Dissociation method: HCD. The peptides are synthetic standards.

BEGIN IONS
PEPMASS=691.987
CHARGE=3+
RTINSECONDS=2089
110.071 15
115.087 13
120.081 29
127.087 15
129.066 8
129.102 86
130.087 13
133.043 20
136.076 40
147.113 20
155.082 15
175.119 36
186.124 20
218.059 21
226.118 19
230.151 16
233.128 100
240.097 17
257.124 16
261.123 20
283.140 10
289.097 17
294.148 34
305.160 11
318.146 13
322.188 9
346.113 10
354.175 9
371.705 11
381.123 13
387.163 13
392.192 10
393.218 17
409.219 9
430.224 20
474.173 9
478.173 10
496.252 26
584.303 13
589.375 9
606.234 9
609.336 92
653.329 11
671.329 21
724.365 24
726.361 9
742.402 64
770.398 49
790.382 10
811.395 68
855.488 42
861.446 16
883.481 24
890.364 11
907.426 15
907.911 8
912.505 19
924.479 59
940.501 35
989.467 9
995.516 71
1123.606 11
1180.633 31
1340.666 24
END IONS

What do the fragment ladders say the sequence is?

Precursor record: m/z 691.987 | charge 3+ | neutral mass 2072.939 Da.

y ions, from the C-terminus, starting at water plus a proton (19.018):
y1 175.119: +156.101 = R
y2 322.188: +147.069 = F
y3 409.219: +87.031 = S
y4 496.252: +87.033 = S
y5 609.336: +113.084 = L/I
y6 724.365: +115.029 = D
y7 811.395: +87.030 = S
y8 924.479: +113.084 = L/I
y9 995.516: +71.037 = A
y10 1123.606: +128.090 = K
y11 1180.633: +57.027 = G
y12 1340.666: +160.033 = C(+57.02)
Delta (MH+ - last y): 733.28 = a gap, left open

From the N-terminus, the b series, with one proton (1.007) as its origin:
b2 261.123: +260.116 = a gap (could be L/I + M(+15.99), or P + Y, in either order)
b3 318.146: +57.023 = G
b4 478.173: +160.027 = C(+57.02)
b5 606.234: +128.061 = Q

From b 606.234, y 1340.666 and the neutral mass: 128.05 = Q

What the steps support is <gap 260.116>GC[Carbamidomethyl]QQC[Carbamidomethyl]GKALSDLSSFR; they leave the rest open. Read L as L or I.

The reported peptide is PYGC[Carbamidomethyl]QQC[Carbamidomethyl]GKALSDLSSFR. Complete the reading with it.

- PY: calculated 260.116, observed 260.116
Peptide mass: 2072.941 Da (calculated).

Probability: 99%
Annotation: a2 (233.128), y5 (609.336), y9 (995.516), y7 (811.395), y8 (924.479), immonium Y (136.076), y1 (175.119), y11 (1180.633), immonium F (120.081), y4 (496.252), y12 (1340.666), y6 (724.365), int. GC[Carbamidomethyl] (218.059), immonium C(cam) (133.043), b2 (261.123), int. GK (186.124), int. C[Carbamidomethyl]Q (289.097), int. QQ (257.124), y16^2 (907.426), int. YGC[Carbamidomethyl] (381.123), b3 (318.146), y2-17 (305.160), y10 (1123.606), b4 (478.173), y14-17^2 (790.382), y3-17 (392.192), int. GC[Carbamidomethyl]QQ (474.173), y3 (409.219), b5 (606.234), y2 (322.188), y6-17^2 (354.175)